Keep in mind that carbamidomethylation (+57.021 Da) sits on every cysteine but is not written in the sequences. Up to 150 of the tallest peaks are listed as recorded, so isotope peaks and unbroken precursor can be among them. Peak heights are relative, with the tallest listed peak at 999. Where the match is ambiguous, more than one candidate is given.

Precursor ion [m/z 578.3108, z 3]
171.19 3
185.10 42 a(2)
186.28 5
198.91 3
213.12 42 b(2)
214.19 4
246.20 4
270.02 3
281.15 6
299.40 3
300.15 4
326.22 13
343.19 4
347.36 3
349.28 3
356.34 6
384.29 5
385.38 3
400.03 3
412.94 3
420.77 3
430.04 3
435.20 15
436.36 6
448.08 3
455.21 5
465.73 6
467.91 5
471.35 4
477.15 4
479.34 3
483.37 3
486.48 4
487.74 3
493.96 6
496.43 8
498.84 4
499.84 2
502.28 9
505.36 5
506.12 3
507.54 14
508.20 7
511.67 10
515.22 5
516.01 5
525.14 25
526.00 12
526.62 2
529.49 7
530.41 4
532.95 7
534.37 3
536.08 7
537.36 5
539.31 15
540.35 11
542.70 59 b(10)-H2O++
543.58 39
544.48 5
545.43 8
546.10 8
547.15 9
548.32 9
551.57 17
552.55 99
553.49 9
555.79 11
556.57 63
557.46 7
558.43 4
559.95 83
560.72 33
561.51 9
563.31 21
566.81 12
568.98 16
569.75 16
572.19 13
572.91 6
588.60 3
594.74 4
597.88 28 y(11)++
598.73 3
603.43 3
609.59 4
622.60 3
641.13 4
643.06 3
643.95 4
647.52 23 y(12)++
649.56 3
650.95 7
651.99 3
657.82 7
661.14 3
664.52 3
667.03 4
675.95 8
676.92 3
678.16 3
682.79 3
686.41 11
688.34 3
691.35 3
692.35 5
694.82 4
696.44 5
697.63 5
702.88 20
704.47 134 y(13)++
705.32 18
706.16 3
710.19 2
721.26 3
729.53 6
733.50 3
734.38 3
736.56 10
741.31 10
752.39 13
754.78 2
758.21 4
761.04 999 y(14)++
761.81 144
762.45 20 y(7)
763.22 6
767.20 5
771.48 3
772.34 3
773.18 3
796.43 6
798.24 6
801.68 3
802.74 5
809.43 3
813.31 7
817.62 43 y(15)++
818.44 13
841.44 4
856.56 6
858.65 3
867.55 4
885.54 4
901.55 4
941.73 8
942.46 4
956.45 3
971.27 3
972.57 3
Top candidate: VILNVDSTEMADGLKK
How sure: secure
Lower-ranked matches: -
Modifications: none
Chemical formula: C74H129N19O26S
Monoisotopic mass: 1731.9077 Da
Mass error: +1.7 ppm
Explained intensity: 52%
Order not fixed by the main ion series: D6-E9, M10-K16

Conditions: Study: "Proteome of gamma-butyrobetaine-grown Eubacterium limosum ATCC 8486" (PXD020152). The origin of the sample is Eubacterium limosum. Proteome of Eubacterium limosum grown on gamma-butyrobetaine to identify enzymes for its demethylation. Four biological replicate cultures were analyzed; comparison to lactate-grown cells comes from earlier datasets. Recorded for this sample: strain: ATCC 8486; genome: CP019962.1; material: cells; treatment: gamma-butyrobetaine as growth substrate; dose: 50 mM; medium: defined anaerobic low salt medium. Digestion was done with trypsin. The mass spectrometer used for acquisition was Orbitrap Fusion. Fragments were measured at unit resolution, so match them within 0.5 m/z.